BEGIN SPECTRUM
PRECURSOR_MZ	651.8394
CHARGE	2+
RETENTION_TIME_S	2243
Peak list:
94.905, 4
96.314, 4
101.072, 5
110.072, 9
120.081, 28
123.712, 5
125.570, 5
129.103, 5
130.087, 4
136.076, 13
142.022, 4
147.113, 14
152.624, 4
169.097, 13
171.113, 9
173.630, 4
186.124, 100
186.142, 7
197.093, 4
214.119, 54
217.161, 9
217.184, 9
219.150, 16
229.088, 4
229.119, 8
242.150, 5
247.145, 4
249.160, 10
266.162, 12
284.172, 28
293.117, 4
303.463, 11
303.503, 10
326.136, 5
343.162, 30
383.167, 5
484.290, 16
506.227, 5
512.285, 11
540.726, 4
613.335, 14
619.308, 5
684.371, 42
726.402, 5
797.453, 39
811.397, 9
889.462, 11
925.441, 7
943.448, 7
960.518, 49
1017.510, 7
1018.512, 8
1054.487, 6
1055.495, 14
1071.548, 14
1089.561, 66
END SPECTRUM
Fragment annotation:
110.072 immonium H
129.103 y1-H2O+
130.087 y1-NH3+
136.076 immonium Y
147.113 y1+
186.124 a2+
197.093 b2-NH3+
214.119 b2+
229.119 int VE
266.162 y2-H2O+
284.172 y2+
293.117 int EY
326.136 b3-NH3+
343.162 b3+
484.290 y4+
506.227 b4+
613.335 y5+
619.308 b5+
684.371 y6+
797.453 y7+
960.518 y8+
1071.548 y9-H2O+
1089.561 y9+
Best hit: NVEYLAESIHK (99%)
Modifications: none | Mass error: +2.1 ppm | Share of listed intensity explained: 67%

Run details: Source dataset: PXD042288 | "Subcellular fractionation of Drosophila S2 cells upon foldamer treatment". Sample organism: Drosophila melanogaster. Sample details: material: cultured cells; medium: Schneider's Drosophila medium; time: 48 h. Protein digestion was performed with trypsin. Fragment spectra were generated by HCD and measured on Q Exactive HF.